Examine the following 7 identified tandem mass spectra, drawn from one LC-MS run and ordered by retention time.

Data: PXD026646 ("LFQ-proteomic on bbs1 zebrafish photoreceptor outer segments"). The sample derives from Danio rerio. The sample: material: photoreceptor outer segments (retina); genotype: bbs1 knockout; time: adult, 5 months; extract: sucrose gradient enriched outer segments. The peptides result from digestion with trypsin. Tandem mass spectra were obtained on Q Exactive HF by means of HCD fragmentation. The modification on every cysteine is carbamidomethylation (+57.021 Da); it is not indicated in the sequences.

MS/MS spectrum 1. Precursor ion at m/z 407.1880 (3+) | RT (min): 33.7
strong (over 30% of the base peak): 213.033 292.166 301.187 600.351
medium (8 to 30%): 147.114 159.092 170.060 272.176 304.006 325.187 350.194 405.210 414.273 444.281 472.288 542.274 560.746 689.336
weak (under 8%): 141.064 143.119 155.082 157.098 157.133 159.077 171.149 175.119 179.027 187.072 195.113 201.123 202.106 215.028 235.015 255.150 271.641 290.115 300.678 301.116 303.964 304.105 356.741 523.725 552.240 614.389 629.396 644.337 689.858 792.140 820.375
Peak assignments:
mz,ion
175.119,y1+ +R
405.210,y3+ +TE
542.274,y4+ +H
271.641,y4++
689.336,y5+ +F
820.375,y6+ +M
560.746,y9++ +GEN
157.098,b2+ +VG
523.725,y8-NH3++
552.240,y9-NH3++
Putative peptide: VGENMFHTER
Reliability: 90%
Chemical formula: C51H78N16O17S; Backbone bonds with an ion: 7 of 9; From protein: NADH dehydrogenase [ubiquinone] 1 alpha subcomplex subunit 13 (ndufa13, Q6PC49); Order not fixed by the main ion series: E3-N4, T8-E9

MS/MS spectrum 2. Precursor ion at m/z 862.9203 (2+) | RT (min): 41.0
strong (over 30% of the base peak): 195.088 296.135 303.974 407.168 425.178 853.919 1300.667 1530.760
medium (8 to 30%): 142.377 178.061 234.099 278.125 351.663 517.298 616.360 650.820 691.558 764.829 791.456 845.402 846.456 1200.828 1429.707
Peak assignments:
mz,ion
517.298,y4+
616.360,y5+ +V
846.456,y7+ +TE
1300.667,y11+
1429.707,y12+ +E
1530.760,y13+ +T
195.088,b2+ +GH
296.135,b3+ +T
425.178,b4+ +E
278.125,b3-H2O+
407.168,b4-H2O+
853.919,parent-H2O++
Putative peptide: GHTEPEEVTEVQEIK
Reliability: 90%
Chemical formula: C73H117N19O29; Backbone bonds with an ion: 6 of 14; From protein: Uncharacterized protein cngb1a isoform X4 (cngb1a, A0AB32TC55); Order not fixed by the main ion series: G1-H2, P5-V8, T9-E10, Q12-K15

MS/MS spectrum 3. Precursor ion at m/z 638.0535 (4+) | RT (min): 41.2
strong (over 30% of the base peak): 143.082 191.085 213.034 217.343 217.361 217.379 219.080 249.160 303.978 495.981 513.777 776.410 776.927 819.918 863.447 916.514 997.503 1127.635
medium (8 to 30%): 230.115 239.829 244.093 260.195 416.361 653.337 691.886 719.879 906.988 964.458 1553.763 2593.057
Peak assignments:
mz,ion
260.195,y2+ +IK
916.514,y8+
1127.635,y10+ +PN
719.879,y13++ +SSH
776.410,y14++ +I
819.918,y15++ +S
863.447,y16++ +S
219.080,b2+ +SM
191.085,a2+
Putative peptide: SMSSTQDSSSISSHPNPPPIHDIK
Reliability: 90%
Chemical formula: C106H169N31O40S; Backbone bonds with an ion: 8 of 23; From protein: Reticulon (rtn1a, Q4G5V7); Order not fixed by the main ion series: S1-M2, S3-S8, S12-H14, P15-N16, P17-D22, I23-K24

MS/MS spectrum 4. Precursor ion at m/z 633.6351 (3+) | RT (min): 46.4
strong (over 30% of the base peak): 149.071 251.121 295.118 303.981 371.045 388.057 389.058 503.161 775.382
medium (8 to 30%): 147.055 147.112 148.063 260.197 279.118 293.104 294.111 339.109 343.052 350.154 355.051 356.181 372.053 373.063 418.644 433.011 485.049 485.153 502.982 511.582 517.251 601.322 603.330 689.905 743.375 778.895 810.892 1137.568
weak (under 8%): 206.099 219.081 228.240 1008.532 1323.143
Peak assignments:
mz,ion
147.112,y1+ +K
260.197,y2+ +L
775.382,y13++
517.251,y13+++
810.892,y14++ +A
279.118,b2+ +MF
350.154,b3+ +A
743.375,y13-CH4SO++
778.895,y14-CH4SO++
251.121,a2+
Putative peptide: MFAPNTDQM[+15.9949]HVVDHLK
Reliability: 90%
Chemical formula: C82H127N23O25S2; Backbone bonds with an ion: 4 of 15; From protein: Uncharacterized protein LOC569993 (zgc:162944, B0UYN4); Order not fixed by the main ion series: M1-F2, P4-H14

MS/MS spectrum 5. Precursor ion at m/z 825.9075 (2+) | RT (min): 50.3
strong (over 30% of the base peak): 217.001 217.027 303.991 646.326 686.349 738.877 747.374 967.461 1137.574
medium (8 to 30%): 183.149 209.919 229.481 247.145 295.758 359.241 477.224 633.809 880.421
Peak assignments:
mz,ion
359.241,y3+ +IAR
686.349,y6+ +PDD
880.421,y8+ +GH
967.461,y9+ +S
1137.574,y11+ +GL
633.809,y12++ +E
738.877,y14++ +PI
Putative peptide: SSPIEGLSGHPDDIAR
Reliability: 90%
Chemical formula: C69H111N21O26; Backbone bonds with an ion: 7 of 15; From protein: Plasma membrane calcium-transporting ATPase 4 isoform X1 (atp2b1b, A0AC58IVH3); Order not fixed by the main ion series: P3-I4, G6-L7, G9-H10, P11-D13, I14-R16

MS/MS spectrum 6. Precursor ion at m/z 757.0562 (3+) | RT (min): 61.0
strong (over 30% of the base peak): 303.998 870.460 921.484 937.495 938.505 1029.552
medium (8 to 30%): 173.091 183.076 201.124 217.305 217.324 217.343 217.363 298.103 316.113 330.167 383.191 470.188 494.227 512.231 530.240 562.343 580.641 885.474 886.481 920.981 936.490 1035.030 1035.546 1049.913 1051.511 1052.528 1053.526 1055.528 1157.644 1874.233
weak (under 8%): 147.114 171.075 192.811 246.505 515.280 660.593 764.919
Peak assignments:
mz,ion
147.114,y1+ +K
1029.552,y9+
515.280,y9++
1157.644,y10+ +K
870.460,y15++
920.981,y16++ +T
1035.030,y18++ +DL
316.113,b3+ +EAD
530.240,b5+ +LT
183.076,b2-H2O+
298.103,b3-H2O+
512.231,b5-H2O+
1053.526,b19-NH3++
173.091,a2+
330.167,int DLT
470.188,int PDEQ
921.484,y16++ iso1
Putative peptide: EADLTPDEQLKPQTNISELK
Reliability: 90%
Chemical formula: C97H161N25O37; Backbone bonds with an ion: 7 of 19; From protein: Band 4.1-like protein 3a isoform X6 (epb41l3a, A0AC58IQ69); Order not fixed by the main ion series: E1-A2, P6-L10, P12-L19

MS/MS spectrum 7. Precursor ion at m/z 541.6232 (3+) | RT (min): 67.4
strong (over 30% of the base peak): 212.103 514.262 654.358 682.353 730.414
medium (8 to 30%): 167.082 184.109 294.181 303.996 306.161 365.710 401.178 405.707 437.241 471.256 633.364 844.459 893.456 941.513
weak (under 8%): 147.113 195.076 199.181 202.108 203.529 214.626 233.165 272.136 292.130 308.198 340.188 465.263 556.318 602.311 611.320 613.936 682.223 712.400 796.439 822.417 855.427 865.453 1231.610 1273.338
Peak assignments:
mz,ion
147.113,y1+ +K
294.181,y2+ +F
633.364,y5+ +PLE
730.414,y6+ +P
365.710,y6++
844.459,y7+ +N
941.513,y8+ +P
471.256,y8++
272.136,b2+ +RD
401.178,b3+ +E
514.262,b4+ +L
611.320,b5+ +P
306.161,b5++
682.353,b6+ +A
893.456,b8+ +PN
712.400,y6-H2O+
654.358,a6+
865.453,a8+
184.109,int PN-CO
212.103,int PN
308.198,int PPL
340.188,int ELP
437.241,int PPLE
Putative peptide: RDELPAPNPPLEFK
Reliability: 99%
Chemical formula: C74H115N19O22; Backbone bonds with an ion: 10 of 13; From protein: ATPase H+ transporting accessory protein 1a precursor (atp6ap1a, F1R9A7); Order not fixed by the main ion series: R1-D2, P10-E12